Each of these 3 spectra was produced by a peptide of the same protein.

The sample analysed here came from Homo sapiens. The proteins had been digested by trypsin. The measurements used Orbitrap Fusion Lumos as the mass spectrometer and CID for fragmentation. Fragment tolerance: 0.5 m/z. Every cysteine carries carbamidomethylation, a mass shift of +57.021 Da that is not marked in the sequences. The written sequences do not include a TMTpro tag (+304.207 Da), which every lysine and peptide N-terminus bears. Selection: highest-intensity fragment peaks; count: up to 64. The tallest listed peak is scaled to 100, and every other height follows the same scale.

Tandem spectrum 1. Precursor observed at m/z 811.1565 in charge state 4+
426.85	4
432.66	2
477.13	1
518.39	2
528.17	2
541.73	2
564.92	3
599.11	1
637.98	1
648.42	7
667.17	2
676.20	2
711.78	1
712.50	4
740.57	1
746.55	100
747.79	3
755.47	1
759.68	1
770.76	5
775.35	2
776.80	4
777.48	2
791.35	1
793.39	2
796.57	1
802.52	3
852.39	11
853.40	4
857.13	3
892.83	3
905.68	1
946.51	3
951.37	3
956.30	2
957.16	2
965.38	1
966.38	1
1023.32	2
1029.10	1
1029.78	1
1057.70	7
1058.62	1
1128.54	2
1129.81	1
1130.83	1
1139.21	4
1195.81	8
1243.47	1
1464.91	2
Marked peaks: 852.39 = y_7, 426.85 = y_7²⁺, 564.92 = y_9²⁺, 541.73 = b_4²⁺, 648.42 = b_6²⁺, 712.50 = b_7²⁺, 857.13 = b_9²⁺, 1057.70 = b_13²⁺, 1139.21 = b_14²⁺, 1195.81 = b_15²⁺, 853.40 = y_7 iso1
Best match: SEKENVQECAQSDYLPNIHSER
Match confidence: 99%

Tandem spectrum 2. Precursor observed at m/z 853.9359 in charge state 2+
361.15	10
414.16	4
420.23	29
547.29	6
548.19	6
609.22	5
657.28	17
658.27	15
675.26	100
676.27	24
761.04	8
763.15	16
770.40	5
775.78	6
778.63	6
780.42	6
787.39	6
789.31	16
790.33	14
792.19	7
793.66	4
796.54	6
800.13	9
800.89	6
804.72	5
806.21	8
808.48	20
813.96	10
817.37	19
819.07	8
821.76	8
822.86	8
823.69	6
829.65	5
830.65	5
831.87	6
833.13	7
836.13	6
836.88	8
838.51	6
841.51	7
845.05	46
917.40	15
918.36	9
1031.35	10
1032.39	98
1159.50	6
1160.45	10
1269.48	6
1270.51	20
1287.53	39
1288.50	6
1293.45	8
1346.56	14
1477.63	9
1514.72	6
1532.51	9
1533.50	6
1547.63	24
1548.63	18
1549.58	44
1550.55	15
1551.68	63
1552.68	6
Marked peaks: 361.15 = y_3, 547.29 = y_5, 675.26 = y_6, 790.33 = y_7, 918.36 = y_8, 1031.35 = y_9, 1159.50 = y_10, 1287.53 = y_11, 420.23 = b_1, 548.19 = b_2, 676.27 = b_3, 789.31 = b_4, 917.40 = b_5, 1032.39 = b_6, 1160.45 = b_7, 1346.56 = b_9, 657.28 = y_6-H2O, 1269.48 = y_11-H2O, 1270.51 = y_11-NH3, 1514.72 = b_11-H2O, 845.05 = precursor-H2O²⁺, 1288.50 = y_11 iso1
Best match: DQQLQDQGESVR
Match confidence: 99%

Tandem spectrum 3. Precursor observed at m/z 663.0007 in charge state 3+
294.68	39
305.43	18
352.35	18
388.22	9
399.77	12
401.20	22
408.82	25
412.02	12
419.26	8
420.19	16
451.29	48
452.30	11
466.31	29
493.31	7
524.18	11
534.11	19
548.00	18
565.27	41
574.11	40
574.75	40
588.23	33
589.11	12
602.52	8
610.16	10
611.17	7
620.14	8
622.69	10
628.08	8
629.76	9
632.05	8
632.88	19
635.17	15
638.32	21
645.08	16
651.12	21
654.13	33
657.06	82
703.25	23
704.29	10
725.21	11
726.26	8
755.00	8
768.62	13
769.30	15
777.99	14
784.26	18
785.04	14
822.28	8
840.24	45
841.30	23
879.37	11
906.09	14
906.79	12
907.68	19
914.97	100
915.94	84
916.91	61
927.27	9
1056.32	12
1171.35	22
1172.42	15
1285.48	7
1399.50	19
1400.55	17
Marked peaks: 451.29 = y_1, 588.23 = y_2, 294.68 = y_2²⁺, 703.25 = y_3, 352.35 = y_3²⁺, 408.82 = y_4²⁺, 466.31 = y_5²⁺, 574.11 = y_7²⁺, 632.05 = y_8²⁺, 784.26 = y_11²⁺, 420.19 = b_1, 638.32 = b_3, 725.21 = b_4, 840.24 = b_5, 927.27 = b_6, 1056.32 = b_7, 1171.35 = b_8, 1399.50 = b_10, 769.30 = b_11²⁺, 565.27 = y_7-H2O²⁺, 622.69 = y_8-H2O²⁺, 620.14 = b_3-H2O, 822.28 = b_5-H2O, 610.16 = a_3, 657.06 = precursor-H2O³⁺, 452.30 = y_1 iso1, 589.11 = y_2 iso1, 704.29 = y_3 iso1, 841.30 = b_5 iso1, 1172.42 = b_8 iso1, 1400.55 = b_10 iso1
Best match: DAFSDSEDIDHK
Match confidence: 99%

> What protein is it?
Isoform 6 of Titin (TTN, Q8WZ42-6).